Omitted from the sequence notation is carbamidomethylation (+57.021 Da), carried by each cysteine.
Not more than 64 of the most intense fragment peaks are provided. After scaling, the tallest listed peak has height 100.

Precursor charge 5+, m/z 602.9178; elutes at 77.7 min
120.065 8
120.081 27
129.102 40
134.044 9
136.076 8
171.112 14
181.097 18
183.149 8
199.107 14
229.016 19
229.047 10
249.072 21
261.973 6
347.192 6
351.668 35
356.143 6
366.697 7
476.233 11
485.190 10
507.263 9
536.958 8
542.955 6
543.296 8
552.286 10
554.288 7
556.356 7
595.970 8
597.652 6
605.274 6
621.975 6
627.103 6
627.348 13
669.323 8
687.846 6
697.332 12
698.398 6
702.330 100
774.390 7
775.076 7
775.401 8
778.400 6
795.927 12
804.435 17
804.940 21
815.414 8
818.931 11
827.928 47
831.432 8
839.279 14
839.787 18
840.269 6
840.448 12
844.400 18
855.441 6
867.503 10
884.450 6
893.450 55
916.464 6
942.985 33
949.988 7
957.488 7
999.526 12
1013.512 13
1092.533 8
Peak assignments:
y3 +EAK	347.192
y4 +E	476.233
y5 +E	605.274
y6 +P	702.330
y6++	351.668
y7 +I	815.414
y8 +T	916.464
y9 +P	1013.512
y9++	507.263
b5	556.356
b8 +PVD	867.503
b14++	778.400
b15++ +V	827.928
b15+++	552.286
b16++ +M	893.450
b16+++	595.970
b17++ +V	942.985
b18++ +L	999.526
y1-H2O	129.102
b15-H2O++	818.931
b16-H2O++	884.450
VA internal	171.112
TP-H2O internal	181.097
TP internal	199.107
PEE internal	356.143
PEEE internal	485.190
Assignment: KRVATPVDWKDGDSVMVLPTIPEEEAK
Assignment confidence: 99%
Mods: none; Chemical formula: C133H216N34O43S; Mass error: +1.5 ppm; Intensity explained: 56%; Backbone bonds with an ion: 13 of 26; Organism: Homo sapiens; Precursor neutral mass: 3009.553 Da; Residues whose order the peaks leave open: K1-T5, P6-D8, W9-S14, E25-K27

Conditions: Derived from Homo sapiens. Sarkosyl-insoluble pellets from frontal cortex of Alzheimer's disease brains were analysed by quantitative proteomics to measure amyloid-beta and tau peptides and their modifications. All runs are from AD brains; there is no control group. The sample was digested using Lys-N. Instrument: Orbitrap Eclipse, HCD.